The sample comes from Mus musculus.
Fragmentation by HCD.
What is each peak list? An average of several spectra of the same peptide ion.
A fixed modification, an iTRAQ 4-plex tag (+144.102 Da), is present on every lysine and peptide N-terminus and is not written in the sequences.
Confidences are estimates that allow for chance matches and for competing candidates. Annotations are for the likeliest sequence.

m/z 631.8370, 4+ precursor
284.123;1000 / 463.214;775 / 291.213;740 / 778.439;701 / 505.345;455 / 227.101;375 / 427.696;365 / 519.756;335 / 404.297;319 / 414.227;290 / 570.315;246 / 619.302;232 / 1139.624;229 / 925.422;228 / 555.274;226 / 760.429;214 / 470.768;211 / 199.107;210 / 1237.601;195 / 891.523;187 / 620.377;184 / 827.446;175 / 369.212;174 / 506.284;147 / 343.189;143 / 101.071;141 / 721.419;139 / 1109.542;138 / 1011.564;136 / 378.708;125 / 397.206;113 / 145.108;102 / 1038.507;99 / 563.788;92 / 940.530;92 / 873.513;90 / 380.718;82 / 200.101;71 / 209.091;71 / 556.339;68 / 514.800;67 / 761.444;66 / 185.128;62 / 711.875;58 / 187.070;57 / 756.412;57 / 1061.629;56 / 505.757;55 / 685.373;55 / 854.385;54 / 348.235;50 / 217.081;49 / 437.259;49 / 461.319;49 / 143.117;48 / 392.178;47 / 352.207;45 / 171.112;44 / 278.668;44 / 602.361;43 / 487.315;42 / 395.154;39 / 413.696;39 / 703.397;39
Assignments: 284.12 = int(PEG); 463.21 = b7²⁺; 291.21 = y1; 778.44 = y6; 505.35 = y3; 227.10 = int(PE); 427.70 = b6²⁺; 519.76 = b8²⁺; 404.30 = y2; 414.23 = b7-H3PO4²⁺; 570.32 = b10-H3PO4²⁺; 619.30 = b10²⁺; 1139.62 = b10-H3PO4; 925.42 = b7; 555.27 = b9²⁺; 760.43 = y6-H2O; 470.77 = b8-H3PO4²⁺; 199.11 = int(PE-CO); 1237.60 = b10; 891.52 = y7; 620.38 = y4; 827.45 = b7-H3PO4; 506.28 = b9-H3PO4²⁺; 343.19 = b5-H3PO4²⁺; 101.07 = immonium Q; 721.42 = y5; 1109.54 = b9; 1011.56 = b9-H3PO4; 378.71 = b6-H3PO4²⁺; 397.21 = int(PEGL); 145.11 = intact tag; 1038.51 = b8; 940.53 = b8-H3PO4; 873.51 = y7-H2O; 380.72 = y6-H2O²⁺; 200.10 = int(AQ); 209.09 = int(PE-H2O); 761.44 = y6-H2O+i; 185.13 = int(AL); 711.88 = b13-H3PO4²⁺; 187.07 = int(EG); 756.41 = b6-H3PO4; 1061.63 = y9; 685.37 = b5-H3PO4; 854.39 = b6; 217.08 = int(TD); 437.26 = y7-H2O²⁺; 143.12 = int(GL-CO); 392.18 = b5²⁺; 352.21 = y5-H2O²⁺; 171.11 = int(GL); 278.67 = b4-H3PO4²⁺; 602.36 = y4-H2O
Likeliest peptide: RSVS(+79.97)EAALAQPEGLLGTDTLK [favoured, 80%]; else RS(+79.97)VSEAALAQPEGLLGTDTLK [outside chance, 20%]
From protein: Hormone-sensitive lipase (Lipe, P54310) | Protein positions: 556-576 | Species: Mus musculus